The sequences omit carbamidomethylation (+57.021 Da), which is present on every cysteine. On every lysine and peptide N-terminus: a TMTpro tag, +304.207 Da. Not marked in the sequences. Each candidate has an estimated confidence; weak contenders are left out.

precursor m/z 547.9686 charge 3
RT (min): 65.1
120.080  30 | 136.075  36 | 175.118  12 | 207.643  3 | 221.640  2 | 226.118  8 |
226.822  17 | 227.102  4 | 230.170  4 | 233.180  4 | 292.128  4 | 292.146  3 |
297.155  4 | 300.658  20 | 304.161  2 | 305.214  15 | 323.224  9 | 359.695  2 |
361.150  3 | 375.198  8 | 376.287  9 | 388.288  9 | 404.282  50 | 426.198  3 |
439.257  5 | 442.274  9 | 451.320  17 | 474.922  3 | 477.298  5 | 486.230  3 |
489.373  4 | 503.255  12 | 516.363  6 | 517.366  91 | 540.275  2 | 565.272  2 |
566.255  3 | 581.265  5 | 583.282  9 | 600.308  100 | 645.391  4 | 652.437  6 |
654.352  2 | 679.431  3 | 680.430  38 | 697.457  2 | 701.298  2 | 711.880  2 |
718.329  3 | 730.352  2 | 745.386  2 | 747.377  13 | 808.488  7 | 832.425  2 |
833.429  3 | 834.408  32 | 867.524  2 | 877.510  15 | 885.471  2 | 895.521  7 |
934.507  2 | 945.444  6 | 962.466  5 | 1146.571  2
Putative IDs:
  VLYQSFPQAER: 99%
PTMs: only the fixed ones; Elemental formula: C69[13C]7H117N17[15N]2O21; Share of listed intensity explained: 80%; Bond coverage: 10 of 10; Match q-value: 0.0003; Neutral mass: 1640.884 Da; Stretches of unproven order: none
Assigned peaks:
mz,ion
120.080,imm F
136.075,imm Y
175.118,y1
226.118,int. PQ
292.128,int. YQ
292.146,y5-NH3²⁺
297.155,int. PQA
300.658,y5²⁺
304.161,y2
305.214,cleaved tag
375.198,y3
376.287,a1
404.282,b1
426.198,int. PQAE
486.230,y4-NH3
489.373,a2
503.255,y4
517.366,b2
583.282,y5-NH3
600.308,y5
652.437,a3
680.430,b3
730.352,y6-NH3
747.377,y6
808.488,b4
834.408,y7
867.524,a5
877.510,b5-H2O
895.521,b5
945.444,y8-NH3
962.466,y8

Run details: Cleaved with trypsin. The mass spectrometer used for acquisition was Orbitrap Fusion Lumos.